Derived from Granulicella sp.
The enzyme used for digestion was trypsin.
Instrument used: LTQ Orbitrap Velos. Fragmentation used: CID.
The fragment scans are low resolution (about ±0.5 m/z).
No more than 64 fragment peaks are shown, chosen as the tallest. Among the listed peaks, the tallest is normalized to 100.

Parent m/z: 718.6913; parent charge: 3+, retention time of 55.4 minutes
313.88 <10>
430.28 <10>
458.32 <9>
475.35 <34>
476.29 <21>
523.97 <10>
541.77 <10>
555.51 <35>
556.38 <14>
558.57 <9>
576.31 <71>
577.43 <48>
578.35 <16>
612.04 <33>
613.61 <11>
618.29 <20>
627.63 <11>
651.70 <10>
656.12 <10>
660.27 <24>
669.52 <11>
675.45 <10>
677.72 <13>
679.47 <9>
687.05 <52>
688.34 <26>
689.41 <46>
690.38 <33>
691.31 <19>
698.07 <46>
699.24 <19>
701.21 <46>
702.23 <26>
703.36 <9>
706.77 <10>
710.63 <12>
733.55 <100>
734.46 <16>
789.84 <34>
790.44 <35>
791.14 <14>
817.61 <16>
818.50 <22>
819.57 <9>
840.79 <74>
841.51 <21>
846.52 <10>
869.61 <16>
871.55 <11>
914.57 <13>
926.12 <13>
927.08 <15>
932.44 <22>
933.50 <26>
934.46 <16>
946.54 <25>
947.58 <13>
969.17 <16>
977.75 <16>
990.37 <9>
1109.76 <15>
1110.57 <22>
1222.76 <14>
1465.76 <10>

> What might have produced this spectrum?
* TVLTM[Oxidation]QQQYLDGAITNGER | 0.99

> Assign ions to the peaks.
  475.35 y4+
  555.51 b9++
  576.31 y5+
  612.04 b10++
  669.52 b11++
  689.41 y6+
  698.07 b12++
  733.55 b13++
  789.84 b14++
  817.61 y8+
  818.50 b7+
  819.57 b7+ 13C
  840.79 b15++
  926.12 b17++
  932.44 y9+
  946.54 b8+
  947.58 b8+ 13C
  977.75 y17++
  1222.76 b10+
  1465.76 b13+

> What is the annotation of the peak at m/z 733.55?
The peak at m/z 733.55 is assigned to b13++, which represents the first 13 residues (TVLTMQQQYLDGA), charge 2+.

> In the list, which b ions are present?
b7, b8, b9, b10, b11, b12, b13, b14, b15 and b17.

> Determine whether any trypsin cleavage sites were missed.
No site was missed.